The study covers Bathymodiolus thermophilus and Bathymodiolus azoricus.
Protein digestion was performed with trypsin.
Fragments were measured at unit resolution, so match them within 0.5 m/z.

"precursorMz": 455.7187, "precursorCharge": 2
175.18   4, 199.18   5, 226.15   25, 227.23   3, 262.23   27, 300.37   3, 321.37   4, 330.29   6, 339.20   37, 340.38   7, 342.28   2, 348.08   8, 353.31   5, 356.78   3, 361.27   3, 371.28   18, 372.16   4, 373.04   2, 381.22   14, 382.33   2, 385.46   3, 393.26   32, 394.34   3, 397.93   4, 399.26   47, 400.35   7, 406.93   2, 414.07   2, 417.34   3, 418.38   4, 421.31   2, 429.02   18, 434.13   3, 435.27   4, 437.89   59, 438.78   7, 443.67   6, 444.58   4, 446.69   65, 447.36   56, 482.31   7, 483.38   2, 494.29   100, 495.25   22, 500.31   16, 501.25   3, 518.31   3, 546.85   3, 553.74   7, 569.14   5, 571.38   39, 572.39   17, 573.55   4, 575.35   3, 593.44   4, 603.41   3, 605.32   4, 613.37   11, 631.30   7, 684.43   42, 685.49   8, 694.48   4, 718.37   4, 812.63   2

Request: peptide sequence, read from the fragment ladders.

Precursor: m/z 455.7187; charge: 2+; neutral mass: 909.423 Da.

Start at 19.018 (water plus a proton) and follow the y series from the C-terminus:
y1 175.18: +156.16 = R
y2 262.23: +87.05 = S
y3 393.26: +131.03 = M
y4 494.29: +101.03 = T
y5 593.44: +99.15 = V
y6 694.48: +101.04 = T
Intact peptide (MH+) less the final y ion: 215.95 = a gap that could be C + L/I, or D + T, or E + S

The b series goes from the N-terminus, and its starting value is a proton (1.007):
b 417.34: +416.33 = a gap that this step does not resolve
b 518.31: +100.97 = T
Taking water and the last b ion from MH+ leaves 374.11 = a gap that this step does not resolve

Result: <215.95>TVTMSR, incomplete where a mass is shown.

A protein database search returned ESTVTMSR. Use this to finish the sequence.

215.95 Da is ES, whose residues add up to 216.075.
Whole peptide: calculated 909.423 Da, measured 909.423.

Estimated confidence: 0.99
Labelled peaks: 175.18 (y1), 262.23 (y2), 393.26 (y3), 494.29 (y4), 593.44 (y5), 694.48 (y6), 348.08 (y6^2), 417.34 (b4), 518.31 (b5), 575.35 (y5-18), 199.18 (b2-18), 399.26 (b4-18), 500.31 (b5-18), 631.30 (b6-18), 718.37 (b7-18), 446.69 (p-18^2), 394.34 (y3 13C), 400.35 (b4-18 13C), 495.25 (y4 13C), 501.25 (b5-18 13C)